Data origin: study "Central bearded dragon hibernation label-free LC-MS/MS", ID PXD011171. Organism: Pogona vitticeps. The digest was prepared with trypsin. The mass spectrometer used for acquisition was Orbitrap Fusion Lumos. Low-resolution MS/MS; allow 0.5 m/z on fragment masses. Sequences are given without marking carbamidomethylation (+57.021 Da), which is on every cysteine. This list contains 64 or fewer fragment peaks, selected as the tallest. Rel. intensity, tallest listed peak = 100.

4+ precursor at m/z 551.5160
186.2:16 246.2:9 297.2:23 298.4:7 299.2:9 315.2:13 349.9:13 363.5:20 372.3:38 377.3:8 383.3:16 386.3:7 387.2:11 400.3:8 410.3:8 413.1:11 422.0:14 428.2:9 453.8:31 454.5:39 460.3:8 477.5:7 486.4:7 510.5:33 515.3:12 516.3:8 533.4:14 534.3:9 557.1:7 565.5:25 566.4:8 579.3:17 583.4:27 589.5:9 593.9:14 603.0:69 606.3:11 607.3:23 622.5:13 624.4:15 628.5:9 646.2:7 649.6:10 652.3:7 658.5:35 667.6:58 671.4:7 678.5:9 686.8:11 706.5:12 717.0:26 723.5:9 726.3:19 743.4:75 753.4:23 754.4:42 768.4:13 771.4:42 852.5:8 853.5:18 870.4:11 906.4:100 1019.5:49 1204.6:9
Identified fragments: 246.2 -> y2+ +AR, 383.3 -> y3+ +H, 454.5 -> y4+ +A, 583.4 -> y5+ +E, 743.4 -> y6+ +C, 372.3 -> y6++, 906.4 -> y7+ +Y, 453.8 -> y7++, 1019.5 -> y8+ +L, 510.5 -> y8++, 1204.6 -> y10+ +GQ, 603.0 -> y10++, 667.6 -> y11++ +E, 717.0 -> y12++ +V, 477.5 -> b4+, 624.4 -> b5+ +F, 771.4 -> b6+ +F, 386.3 -> b6++, 870.4 -> b7+ +V, 649.6 -> b11++, 726.3 -> y6-NH3+, 593.9 -> y10-H2O++, 658.5 -> y11-H2O++, 297.2 -> b3-NH3+, 460.3 -> b4-NH3+, 606.3 -> b5-H2O+, 607.3 -> b5-NH3+, 753.4 -> b6-H2O+, 754.4 -> b6-NH3+, 852.5 -> b7-H2O+, 853.5 -> b7-NH3+
Proposed sequence: QKGYFFVEGQLYCEAHAR
Match probability: 99%
Modifications: only the fixed ones
Elemental formula: C100H143N27O28S
Monoisotopic mass: 2202.0317 Da
Share of listed intensity explained: 71%
Backbone bonds with an ion: 12 of 17
Observed mass: 2202.035 Da